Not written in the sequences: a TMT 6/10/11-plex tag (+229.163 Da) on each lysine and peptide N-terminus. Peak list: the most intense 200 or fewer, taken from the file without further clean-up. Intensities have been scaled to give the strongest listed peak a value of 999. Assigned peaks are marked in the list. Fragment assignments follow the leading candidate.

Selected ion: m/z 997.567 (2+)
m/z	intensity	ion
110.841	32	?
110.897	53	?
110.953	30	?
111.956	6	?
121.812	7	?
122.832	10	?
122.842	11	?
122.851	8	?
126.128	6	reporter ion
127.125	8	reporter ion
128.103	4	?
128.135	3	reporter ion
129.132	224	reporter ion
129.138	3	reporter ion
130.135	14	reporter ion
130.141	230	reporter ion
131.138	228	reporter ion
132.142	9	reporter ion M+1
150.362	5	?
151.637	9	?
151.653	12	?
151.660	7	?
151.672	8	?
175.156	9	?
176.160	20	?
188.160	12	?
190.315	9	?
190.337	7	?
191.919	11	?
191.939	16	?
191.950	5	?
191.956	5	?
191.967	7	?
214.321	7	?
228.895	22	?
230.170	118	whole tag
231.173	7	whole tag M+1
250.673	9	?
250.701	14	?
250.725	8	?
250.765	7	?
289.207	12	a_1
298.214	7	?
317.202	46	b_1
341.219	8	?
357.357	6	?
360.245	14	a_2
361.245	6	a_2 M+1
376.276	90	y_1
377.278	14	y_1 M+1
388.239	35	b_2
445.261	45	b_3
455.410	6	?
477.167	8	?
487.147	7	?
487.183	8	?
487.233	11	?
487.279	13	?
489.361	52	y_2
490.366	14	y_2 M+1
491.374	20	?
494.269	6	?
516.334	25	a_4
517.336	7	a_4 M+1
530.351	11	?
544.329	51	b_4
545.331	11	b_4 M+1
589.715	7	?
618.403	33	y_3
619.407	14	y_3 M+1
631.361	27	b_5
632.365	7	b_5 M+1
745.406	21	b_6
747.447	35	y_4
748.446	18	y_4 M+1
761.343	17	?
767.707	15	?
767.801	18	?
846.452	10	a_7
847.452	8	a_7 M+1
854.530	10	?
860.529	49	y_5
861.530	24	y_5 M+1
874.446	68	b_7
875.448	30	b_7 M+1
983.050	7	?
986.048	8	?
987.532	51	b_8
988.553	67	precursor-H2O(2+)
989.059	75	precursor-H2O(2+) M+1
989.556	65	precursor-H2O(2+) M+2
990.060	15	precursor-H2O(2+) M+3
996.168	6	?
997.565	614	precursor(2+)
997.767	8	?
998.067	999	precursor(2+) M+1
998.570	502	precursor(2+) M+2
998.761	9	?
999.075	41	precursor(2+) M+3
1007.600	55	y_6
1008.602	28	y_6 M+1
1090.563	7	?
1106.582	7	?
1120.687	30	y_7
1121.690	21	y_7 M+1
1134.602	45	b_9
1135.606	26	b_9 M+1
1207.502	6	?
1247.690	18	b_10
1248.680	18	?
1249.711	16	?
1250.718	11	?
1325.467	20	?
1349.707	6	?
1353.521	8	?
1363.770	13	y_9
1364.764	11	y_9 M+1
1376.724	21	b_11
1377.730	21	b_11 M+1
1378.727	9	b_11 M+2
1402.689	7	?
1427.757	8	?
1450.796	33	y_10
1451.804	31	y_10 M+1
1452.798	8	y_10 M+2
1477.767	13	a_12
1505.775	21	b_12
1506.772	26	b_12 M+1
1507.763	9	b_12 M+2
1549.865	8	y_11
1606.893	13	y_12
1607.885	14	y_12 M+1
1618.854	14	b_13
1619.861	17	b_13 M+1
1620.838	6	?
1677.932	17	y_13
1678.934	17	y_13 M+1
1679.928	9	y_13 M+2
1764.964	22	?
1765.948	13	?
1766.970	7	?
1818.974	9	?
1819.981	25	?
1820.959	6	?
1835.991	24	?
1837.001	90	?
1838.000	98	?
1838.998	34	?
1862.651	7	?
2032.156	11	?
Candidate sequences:
1) SAGVSNELFLEELK | firm
Formula: C84[13C]8H150N18[15N]2O28
Calculated monoisotopic mass: 1993.1138 Da
Intensity explained: 81%
Bonds covered: 13 of 13
Protein match: Tagatose 1,6-diphosphate aldolase (lacD, A0AAP8LVI2)
Residues: 253-266
Observed mass: 1993.119 Da
Termini: one end was not made by the enzyme
Residues the ladder does not order: none

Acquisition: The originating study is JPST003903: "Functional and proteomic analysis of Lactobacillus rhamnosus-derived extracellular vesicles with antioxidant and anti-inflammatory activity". The sample was taken from Lacticaseibacillus rhamnosus. Recorded for this sample: strain: BS-Pro-8 (KCTC 15876BP); material: bacterial vesicles (extracellular vesicles and cell-derived vesicles, pooled); method: TMT 6-plex, nano-LC C18, Orbitrap Exploris 480; tmt channels: extracellular vesicles and cell-derived vesicles. Digestion enzyme: trypsin. Fragmentation method: HCD.